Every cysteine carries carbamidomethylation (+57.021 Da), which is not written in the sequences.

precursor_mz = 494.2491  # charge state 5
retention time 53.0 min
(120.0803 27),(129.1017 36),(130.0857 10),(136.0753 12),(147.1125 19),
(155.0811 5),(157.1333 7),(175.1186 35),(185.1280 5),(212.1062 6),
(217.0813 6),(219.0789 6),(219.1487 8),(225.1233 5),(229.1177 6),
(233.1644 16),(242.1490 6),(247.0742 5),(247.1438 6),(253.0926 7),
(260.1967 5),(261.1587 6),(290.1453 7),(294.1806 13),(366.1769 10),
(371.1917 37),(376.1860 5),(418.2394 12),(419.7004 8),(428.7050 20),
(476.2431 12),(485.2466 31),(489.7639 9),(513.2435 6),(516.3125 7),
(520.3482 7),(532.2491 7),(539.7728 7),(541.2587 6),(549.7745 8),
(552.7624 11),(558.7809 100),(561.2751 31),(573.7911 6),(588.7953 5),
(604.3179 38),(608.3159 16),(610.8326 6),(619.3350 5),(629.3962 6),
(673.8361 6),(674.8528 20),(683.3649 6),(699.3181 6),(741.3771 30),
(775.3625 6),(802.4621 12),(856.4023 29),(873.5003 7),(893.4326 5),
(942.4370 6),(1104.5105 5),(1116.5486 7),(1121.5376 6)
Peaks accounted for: 175.12 [y1+]; 290.15 [y2+]; 418.24 [y3+]; 604.32 [y4+]; 741.38 [y5+]; 371.19 [y5++]; 856.40 [y6+]; 428.71 [y6++]; 485.25 [y7++]; 1116.55 [y8+]; 558.78 [y8++]; 608.32 [y9++]; 673.84 [y10++]; 893.43 [b7+]; 1121.54 [b9+]; 561.28 [b9++]; 419.70 [y6-H2O++]; 476.24 [y7-H2O++]; 549.77 [y8-H2O++]; 775.36 [b6-NH3+]; 1104.51 [b9-NH3+]; 552.76 [b9-NH3++]; 217.08 [internal DT]; 219.08 [internal DM-CO]; 219.15 [internal VF-CO]; 229.12 [internal LD]; 233.16 [internal FL-CO]; 247.07 [internal DM]; 247.14 [internal VF]; 253.09 [internal DH]; 261.16 [internal FL]; 366.18 [internal LDH]; 376.19 [internal FLD]; 513.24 [internal FLDH]; 120.08 [Imm-F]; 136.08 [Imm-Y]
Ranked matches:
1. (carb)-KKYDVDTLDMVFLDHWKDR: 0.99
Mods: carbamylation on the N-terminus
Formula: C111H167N29O33S
Precursor mass error: +3.6 ppm
Measured neutral mass: 2466.209 Da

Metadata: Source organism: Homo sapiens. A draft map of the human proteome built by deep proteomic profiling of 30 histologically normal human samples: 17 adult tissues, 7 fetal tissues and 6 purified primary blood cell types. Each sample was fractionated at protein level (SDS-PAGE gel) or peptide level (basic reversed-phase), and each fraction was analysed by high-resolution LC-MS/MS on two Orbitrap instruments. The protease used was trypsin. Precursor fragmentation: HCD.